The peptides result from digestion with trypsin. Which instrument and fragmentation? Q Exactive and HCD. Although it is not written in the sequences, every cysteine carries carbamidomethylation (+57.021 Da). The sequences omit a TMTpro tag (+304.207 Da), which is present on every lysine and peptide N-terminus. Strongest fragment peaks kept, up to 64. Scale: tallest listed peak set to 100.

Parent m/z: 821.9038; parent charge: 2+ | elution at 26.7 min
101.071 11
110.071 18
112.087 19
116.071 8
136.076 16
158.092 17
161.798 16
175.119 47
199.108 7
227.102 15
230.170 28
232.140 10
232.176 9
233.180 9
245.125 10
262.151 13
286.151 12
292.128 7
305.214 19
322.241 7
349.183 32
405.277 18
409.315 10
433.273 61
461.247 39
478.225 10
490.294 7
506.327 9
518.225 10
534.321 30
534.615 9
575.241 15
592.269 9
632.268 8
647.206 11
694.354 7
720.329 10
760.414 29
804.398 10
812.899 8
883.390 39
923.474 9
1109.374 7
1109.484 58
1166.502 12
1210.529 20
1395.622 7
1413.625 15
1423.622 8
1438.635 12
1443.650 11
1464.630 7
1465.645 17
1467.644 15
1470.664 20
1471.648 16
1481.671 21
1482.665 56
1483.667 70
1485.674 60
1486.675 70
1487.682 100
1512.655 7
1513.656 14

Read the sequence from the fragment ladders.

Precursor: m/z 821.9038; charge: 2+; neutral mass: 1641.793 Da.

y-ion ladder, read starting at the C-terminus, from H2O plus a proton (19.018):
y1 175.119: +156.101 = R
y2 262.151: +87.032 = S
y3 349.183: +87.032 = S
y4 478.225: +129.042 = E
y5 592.269: +114.044 = N
y6 720.329: +128.060 = Q
y7 883.390: +163.061 = Y
y9 1109.484: +226.094 = tentatively E + P, order unknown
y10 1210.529: +101.045 = T
What is left from the last y ion to MH+: 432.27 = Q with the terminal +304.21

b series, reading in from the N-terminus, initial value a proton (1.007):
b1 433.273: +432.266 = Q with the terminal +304.21
b2 534.321: +101.048 = T
b4 760.414: +226.093 = tentatively E + P, order unknown
b5 923.474: +163.060 = Y

Putting the steps together: QT(226.093 Da)YQNESSR. This is not a full sequence.

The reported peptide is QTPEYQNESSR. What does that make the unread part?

226.093 = PE (calculated 226.095)
Total: 1641.792 Da calculated, 1641.793 Da from the precursor.

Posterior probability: 0.99
Annotation:
ion	m/z
b1	433.27
y9	1109.48
y1	175.12
y7	883.39
y3	349.18
b2	534.32
b4	760.41
y10	1210.53
imm(R-NH3)	112.09
cleaved tag	305.21
a1	405.28
y1-NH3	158.09
imm(Y)	136.08
y5-NH3	575.24
y2	262.15
imm(Q)	101.07
y4	478.23
y2-NH3	245.13
internal PEYQ	518.23
y6	720.33
a2	506.33
b5	923.47
y5	592.27
internal PEYQN	632.27
p-H2O(2+)	812.90